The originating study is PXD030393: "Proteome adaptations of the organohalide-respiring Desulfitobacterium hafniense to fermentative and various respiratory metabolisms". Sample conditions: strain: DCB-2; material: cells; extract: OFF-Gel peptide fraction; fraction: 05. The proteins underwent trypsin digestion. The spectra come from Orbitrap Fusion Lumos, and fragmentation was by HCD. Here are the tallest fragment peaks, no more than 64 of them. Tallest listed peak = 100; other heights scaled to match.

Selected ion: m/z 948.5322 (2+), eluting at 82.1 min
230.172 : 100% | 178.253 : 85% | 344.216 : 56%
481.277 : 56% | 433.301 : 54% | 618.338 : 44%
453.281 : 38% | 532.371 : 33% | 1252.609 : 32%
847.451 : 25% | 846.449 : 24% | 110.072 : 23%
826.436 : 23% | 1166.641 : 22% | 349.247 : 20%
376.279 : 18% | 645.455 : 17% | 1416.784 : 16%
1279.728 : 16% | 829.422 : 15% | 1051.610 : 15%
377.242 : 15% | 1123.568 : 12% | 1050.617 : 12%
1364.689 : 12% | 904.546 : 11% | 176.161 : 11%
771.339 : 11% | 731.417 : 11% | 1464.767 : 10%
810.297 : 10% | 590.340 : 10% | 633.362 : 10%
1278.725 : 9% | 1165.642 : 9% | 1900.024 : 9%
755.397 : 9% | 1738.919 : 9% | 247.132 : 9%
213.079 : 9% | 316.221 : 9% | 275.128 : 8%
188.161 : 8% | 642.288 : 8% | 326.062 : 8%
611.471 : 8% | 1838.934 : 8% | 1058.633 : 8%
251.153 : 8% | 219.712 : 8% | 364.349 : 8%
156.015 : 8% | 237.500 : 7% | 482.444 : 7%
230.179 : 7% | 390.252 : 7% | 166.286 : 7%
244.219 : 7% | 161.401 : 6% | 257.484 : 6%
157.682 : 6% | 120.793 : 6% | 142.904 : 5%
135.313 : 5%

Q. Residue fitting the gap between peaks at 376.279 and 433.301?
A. The step is 57.022; glycine (G) has residue mass 57.021 and matches it.

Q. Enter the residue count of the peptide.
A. Its length is 12 residues.

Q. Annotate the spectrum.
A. 376.279 y1 +K[+229.1629]; 433.301 y2 +G; 532.371 y3 +V; 645.455 y4 +I; 1050.617 y7 +FEE; 1165.642 y8 +D; 1278.725 y9 +L; 344.216 b1 +[+229.1629]-N; 481.277 b2 +H; 618.338 b3 +H; 731.417 b4 +L; 846.449 b5 +D; 1364.689 b9; 829.422 b5-NH3; 316.221 a1; 453.281 a2; 590.340 a3; 247.132 internal-HH-CO; 251.153 internal-HL; 275.128 internal-HH; 110.072 imm. H; 230.172 cleaved tag; 847.451 b5 13C

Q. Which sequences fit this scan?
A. [+229.1629]-NHHLDFEEIVGK[+229.1629]
Confidence: 0.99
Alternatives: none in contention

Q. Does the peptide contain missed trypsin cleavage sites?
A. There are none.

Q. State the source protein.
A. Abortive phage infection protein C-terminal domain-containing protein (Dhaf_2826, B8FXD1), residues 623 to 634.